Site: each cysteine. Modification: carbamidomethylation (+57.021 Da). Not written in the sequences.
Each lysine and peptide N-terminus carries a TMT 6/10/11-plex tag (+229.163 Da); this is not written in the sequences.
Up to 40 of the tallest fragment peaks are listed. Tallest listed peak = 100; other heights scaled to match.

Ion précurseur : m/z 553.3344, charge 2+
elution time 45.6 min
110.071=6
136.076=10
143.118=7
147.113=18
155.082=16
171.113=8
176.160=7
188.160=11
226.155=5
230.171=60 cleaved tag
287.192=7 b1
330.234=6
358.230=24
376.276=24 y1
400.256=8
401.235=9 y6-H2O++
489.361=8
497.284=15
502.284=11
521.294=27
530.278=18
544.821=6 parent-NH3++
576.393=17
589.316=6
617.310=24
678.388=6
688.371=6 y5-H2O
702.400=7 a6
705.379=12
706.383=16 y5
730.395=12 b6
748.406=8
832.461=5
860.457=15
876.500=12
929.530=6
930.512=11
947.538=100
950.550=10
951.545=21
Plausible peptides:
  GLSGGEK - weak, 50%
  GLEGSGK - very weak, 5%
Observed mass: 1104.654 Da

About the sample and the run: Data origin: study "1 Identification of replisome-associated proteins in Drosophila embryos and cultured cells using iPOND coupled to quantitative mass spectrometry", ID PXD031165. The sample was obtained from Drosophila melanogaster. Conditions of this sample: extract: iPOND streptavidin pull-down of EdU-labelled nascent chromatin; multiplexed conditions: EdU pulse and thymidine chase replicates. Digestion of the proteins employed trypsin. Fragmentation was done with HCD.